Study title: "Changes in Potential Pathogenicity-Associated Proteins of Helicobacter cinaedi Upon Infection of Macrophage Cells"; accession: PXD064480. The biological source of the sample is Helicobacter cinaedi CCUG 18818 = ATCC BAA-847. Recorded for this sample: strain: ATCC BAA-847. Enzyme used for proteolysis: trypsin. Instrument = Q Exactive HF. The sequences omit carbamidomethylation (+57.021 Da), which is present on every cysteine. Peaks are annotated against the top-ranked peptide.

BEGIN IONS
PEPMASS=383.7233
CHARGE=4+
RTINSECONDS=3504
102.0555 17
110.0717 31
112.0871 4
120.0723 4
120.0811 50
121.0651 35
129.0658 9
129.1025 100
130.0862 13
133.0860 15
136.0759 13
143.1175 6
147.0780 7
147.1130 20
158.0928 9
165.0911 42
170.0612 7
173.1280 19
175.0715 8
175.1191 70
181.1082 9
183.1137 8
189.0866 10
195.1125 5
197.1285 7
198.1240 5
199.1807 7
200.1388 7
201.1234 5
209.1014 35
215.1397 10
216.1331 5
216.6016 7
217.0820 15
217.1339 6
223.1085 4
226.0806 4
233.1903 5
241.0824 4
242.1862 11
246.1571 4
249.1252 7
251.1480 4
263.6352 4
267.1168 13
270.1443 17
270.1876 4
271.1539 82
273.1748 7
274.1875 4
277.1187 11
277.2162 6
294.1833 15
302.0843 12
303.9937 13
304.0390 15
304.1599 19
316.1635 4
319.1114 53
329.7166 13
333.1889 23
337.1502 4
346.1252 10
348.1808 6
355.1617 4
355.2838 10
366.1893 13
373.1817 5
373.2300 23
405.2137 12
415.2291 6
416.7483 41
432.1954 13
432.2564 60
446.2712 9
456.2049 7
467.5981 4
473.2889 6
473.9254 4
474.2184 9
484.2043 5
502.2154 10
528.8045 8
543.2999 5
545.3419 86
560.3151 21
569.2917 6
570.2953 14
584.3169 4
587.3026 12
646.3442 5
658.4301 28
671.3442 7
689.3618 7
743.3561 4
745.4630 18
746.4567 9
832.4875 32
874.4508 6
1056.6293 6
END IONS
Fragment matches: 175.12 (y_1 +R), 304.16 (y_2 +E), 432.26 (y_3 +K), 545.34 (y_4 +I), 273.17 (y_4^2), 658.43 (y_5 +I), 329.72 (y_5^2), 745.46 (y_6 +S), 373.23 (y_6^2), 832.49 (y_7 +S), 416.75 (y_7^2), 473.29 (y_8^2 +I), 242.19 (b_2 +IK), 587.30 (b_5 +SEE), 874.45 (b_8 +ISS), 158.09 (y_1-17), 415.23 (y_3-17), 528.80 (y_9-18^2), 569.29 (b_5-18), 346.13 (int. SEE), 474.22 (int. KSEE), 102.06 (E immonium), 112.09 (R-17 immonium)
Ranking:
1. IKSEEISSIIKER, 0.99
PTMs: none
Theoretical neutral mass: 1530.8617 Da
Explained intensity: 33%
Backbone bonds with an ion: 9 of 12
Observed mass: 1530.864 Da